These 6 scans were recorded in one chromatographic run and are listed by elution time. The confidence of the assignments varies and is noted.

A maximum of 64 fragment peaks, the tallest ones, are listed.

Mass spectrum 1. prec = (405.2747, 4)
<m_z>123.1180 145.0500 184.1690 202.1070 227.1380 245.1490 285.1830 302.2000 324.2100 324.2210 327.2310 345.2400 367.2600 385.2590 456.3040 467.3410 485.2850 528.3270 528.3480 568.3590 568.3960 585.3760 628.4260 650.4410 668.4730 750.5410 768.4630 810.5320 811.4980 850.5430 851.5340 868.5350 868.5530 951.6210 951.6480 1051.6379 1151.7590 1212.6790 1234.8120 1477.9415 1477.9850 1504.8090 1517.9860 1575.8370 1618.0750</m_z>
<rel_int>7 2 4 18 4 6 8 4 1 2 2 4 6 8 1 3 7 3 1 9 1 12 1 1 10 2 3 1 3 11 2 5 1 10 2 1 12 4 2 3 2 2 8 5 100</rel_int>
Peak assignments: -
Shortlist: unknown

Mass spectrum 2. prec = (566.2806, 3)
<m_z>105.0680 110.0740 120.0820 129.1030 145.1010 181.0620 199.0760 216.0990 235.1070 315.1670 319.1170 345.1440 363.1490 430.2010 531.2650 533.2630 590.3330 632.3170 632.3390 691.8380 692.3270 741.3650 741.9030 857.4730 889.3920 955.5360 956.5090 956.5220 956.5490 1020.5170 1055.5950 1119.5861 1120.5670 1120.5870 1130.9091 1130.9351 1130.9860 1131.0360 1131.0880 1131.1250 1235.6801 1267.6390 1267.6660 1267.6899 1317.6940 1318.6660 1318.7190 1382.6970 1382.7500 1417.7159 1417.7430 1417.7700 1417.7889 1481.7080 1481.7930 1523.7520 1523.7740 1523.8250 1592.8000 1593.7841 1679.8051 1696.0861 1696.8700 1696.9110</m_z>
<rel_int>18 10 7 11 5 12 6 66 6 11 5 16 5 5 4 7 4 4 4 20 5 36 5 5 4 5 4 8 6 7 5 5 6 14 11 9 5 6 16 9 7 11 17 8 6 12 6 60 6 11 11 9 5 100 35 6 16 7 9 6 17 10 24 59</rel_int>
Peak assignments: y3 (363.1490) | y10 (1120.5870) | y11 (1267.6390) | y12 (1382.6970) | y12 2+ (691.8380) | y13 2+ (741.3650) | b2 (216.0990) | b3 (315.1670) | b4 (430.2010) | y3-H2O (345.1440) | y13-CH4SO (1417.7430) | y14-NH3 (1592.8000) | imm F (120.0820)
Shortlist:
1. SQVDFGGRLM(+15.99)KVNTE: fairly high, 90%
Error: -3.0 ppm

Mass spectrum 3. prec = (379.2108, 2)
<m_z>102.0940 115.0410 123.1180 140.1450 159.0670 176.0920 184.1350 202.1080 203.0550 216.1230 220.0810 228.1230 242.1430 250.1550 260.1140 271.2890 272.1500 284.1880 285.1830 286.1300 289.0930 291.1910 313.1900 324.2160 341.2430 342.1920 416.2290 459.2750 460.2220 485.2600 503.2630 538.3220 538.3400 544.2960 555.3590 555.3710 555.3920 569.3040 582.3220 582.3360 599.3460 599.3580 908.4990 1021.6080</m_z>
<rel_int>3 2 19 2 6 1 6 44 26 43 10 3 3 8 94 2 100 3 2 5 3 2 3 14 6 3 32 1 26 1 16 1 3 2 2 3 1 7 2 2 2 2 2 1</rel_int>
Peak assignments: -
Shortlist: unassigned

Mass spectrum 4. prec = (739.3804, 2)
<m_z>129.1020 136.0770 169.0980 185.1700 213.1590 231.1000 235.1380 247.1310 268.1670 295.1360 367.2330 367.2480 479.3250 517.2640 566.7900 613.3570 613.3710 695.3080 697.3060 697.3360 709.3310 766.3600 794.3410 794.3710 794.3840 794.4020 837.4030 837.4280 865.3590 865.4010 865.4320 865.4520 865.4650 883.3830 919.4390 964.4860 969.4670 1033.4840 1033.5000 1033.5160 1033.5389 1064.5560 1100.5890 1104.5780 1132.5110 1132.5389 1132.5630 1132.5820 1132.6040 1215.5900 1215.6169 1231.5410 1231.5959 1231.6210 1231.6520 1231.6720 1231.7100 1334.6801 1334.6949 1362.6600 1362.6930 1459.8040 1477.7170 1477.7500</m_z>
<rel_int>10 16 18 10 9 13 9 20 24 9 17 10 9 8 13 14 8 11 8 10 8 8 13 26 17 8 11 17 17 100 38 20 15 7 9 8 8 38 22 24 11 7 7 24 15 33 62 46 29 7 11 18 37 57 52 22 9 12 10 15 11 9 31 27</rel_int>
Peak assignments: -
Shortlist: no peptide assigned

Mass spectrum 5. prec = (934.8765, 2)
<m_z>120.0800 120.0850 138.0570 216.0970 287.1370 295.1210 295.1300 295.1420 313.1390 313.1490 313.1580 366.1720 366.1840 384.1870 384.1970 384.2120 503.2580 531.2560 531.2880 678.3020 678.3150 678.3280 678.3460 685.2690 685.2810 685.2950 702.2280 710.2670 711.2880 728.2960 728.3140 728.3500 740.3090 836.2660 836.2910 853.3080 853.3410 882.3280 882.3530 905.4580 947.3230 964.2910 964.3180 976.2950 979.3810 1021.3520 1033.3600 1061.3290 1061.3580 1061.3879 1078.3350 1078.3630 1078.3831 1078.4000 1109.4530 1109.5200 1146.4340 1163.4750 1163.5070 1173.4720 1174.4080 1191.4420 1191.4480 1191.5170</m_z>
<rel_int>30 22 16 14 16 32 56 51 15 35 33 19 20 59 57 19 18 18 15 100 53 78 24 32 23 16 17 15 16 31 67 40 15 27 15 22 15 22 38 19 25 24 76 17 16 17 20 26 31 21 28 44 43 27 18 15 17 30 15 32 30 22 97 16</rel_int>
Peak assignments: -
Shortlist: no peptide assigned

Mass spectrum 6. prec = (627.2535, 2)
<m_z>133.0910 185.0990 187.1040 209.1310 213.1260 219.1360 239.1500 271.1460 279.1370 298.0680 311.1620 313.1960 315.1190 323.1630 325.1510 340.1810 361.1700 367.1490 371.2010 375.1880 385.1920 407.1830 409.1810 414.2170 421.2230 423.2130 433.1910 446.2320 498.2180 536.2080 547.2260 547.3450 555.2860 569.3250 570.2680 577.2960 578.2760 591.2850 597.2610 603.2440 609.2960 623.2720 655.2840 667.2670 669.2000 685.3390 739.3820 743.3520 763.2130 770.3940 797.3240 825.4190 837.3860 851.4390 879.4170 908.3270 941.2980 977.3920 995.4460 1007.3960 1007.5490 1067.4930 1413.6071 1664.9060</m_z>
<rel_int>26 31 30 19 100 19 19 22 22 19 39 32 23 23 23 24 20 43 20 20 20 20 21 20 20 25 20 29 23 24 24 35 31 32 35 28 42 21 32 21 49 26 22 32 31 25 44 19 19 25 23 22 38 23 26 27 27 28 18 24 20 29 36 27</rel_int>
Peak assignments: -
Shortlist: unidentified

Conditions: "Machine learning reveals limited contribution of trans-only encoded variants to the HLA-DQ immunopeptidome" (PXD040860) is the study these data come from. The sample originates from Homo sapiens. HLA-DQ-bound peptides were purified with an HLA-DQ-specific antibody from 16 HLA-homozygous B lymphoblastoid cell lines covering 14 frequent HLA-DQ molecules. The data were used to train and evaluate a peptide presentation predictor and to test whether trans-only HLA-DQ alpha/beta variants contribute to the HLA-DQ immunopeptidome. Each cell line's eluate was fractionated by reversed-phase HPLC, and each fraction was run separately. Experimental condition: run type: fraction series; strain: IHW09090; material: HLA-homozygous B lymphoblastoid cells; medium: RPMI with 15% fetal bovine serum and sodium pyruvate; extract: HLA-DQ-bound peptides (SPVL3 antibody affinity eluate); fraction: RP-HPLC fraction 20. No protease was used to prepare these peptides. The instrument was TripleTOF 5600.